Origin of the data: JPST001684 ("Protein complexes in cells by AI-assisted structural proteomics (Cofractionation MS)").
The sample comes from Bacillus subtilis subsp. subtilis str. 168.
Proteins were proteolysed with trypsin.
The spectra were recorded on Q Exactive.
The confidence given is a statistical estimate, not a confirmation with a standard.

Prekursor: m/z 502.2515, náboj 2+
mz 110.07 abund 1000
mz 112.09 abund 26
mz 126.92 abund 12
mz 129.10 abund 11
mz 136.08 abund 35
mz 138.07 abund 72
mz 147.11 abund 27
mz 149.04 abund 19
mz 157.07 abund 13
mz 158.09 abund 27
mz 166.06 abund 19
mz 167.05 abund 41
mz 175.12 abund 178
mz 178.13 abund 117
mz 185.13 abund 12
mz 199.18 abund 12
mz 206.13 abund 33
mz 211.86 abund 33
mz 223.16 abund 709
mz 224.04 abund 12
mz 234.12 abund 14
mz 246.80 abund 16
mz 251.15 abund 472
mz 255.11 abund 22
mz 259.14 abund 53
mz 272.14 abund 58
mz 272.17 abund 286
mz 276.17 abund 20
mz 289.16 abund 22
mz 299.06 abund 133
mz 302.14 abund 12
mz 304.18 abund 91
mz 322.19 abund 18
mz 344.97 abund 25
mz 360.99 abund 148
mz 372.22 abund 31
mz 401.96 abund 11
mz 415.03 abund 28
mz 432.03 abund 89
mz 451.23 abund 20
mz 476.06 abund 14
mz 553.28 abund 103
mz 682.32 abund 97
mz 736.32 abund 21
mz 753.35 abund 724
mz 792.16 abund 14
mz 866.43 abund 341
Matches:
* HLAETYNR [99%]
Modified residues: none
Calculated monoisotopic mass: 1002.4883 Da
Share of listed intensity explained: 75%
Cleavages seen: 6 of 7
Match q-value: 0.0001
Peak identities: imm H = 110.07 | imm R-NH3 = 112.09 | imm Y = 136.08 | y1-NH3 = 158.09 | y1 = 175.12 | LA internal = 185.13 | a2 = 223.16 | b2 = 251.15 | y2-NH3 = 272.14 | y2 = 289.16 | AET internal = 302.14 | b3-H2O = 304.18 | b3 = 322.19 | b4 = 451.23 | y4 = 553.28 | y5 = 682.32 | y6-NH3 = 736.32 | y6 = 753.35 | y7 = 866.43